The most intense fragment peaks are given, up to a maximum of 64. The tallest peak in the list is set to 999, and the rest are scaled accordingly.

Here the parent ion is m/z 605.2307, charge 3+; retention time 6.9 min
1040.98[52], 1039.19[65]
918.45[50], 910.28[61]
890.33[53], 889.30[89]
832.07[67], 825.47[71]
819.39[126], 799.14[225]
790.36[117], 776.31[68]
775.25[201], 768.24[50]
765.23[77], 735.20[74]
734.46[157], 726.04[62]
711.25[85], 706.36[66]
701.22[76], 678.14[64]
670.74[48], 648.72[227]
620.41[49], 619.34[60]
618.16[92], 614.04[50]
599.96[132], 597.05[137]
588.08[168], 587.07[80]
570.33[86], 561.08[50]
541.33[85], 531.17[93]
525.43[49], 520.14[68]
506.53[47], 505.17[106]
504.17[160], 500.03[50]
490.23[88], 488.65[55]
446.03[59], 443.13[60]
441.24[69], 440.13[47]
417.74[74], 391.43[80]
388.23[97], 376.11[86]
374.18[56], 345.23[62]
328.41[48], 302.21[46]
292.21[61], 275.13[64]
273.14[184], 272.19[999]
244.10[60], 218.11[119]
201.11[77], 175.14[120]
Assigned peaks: 175.14 = y1 +R, 272.19 = y2 +P, 678.14 = y6, 775.25 = y7 +P, 889.30 = y9 +GG, 244.10 = b2 +KD, 531.17 = b5 +DGD, 618.16 = b6 +S, 765.23 = b7 +M[+15.9949], 520.14 = b10²⁺ +C[+57.0215]GG, 597.05 = b12²⁺ +PG, 670.74 = b13²⁺ +M[+15.9949], 588.08 = b12-H2O²⁺, 388.23 = y7²⁺ or a4, 776.31 = y7 M+1, 890.33 = y9 M+1
Call: KDDGDSM[+15.9949]C[+57.0215]GGPGM[+15.9949]SDPR (firm, 99%)
Matched intensity: 38%
Organism: Homo sapiens

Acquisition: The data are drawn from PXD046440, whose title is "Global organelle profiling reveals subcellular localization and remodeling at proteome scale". The study's record names Homo sapiens and Human coronavirus OC43. The digest was prepared with trypsin. MS instrument: Orbitrap Fusion Lumos | fragmentation: HCD. Fragments were measured at unit resolution, so match them within 0.5 m/z.